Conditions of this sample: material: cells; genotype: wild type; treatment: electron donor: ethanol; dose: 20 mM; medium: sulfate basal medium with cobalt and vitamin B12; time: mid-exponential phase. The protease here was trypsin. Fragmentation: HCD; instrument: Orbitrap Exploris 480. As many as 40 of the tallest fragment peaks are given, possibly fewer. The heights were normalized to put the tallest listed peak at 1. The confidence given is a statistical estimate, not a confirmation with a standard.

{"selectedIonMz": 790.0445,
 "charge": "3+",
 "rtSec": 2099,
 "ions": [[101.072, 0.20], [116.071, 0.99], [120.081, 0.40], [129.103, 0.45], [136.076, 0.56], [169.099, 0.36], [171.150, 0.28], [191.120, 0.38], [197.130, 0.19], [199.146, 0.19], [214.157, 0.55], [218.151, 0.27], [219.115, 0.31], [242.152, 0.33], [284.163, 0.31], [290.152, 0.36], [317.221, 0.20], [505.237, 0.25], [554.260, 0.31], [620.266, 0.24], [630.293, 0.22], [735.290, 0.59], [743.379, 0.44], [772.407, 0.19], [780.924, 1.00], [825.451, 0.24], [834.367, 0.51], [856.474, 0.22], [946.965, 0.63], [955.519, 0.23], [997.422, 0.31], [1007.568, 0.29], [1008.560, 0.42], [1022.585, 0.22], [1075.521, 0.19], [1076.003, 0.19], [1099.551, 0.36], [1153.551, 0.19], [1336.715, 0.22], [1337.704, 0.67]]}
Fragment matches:
505.237,y5+
620.266,y6+
735.290,y7+
834.367,y8+
997.422,y9+
946.965,y17++
1075.521,y20++
219.115,b2+
290.152,b3+
191.120,a2+
120.081,imm. F
136.076,imm. Y
Match: AFAADPRLESLEAYVDDSGEGR
Confidence: fairly high
Modifications: none; Matched intensity: 33%; Protein: 6-phosphogluconate dehydrogenase (Decarboxylating) (gnd, A0A4P6HNX9); Precursor neutral mass: 2367.112 Da; Order not fixed by the main ion series: A1-F2, A4-D5, P6-A13, S18-R22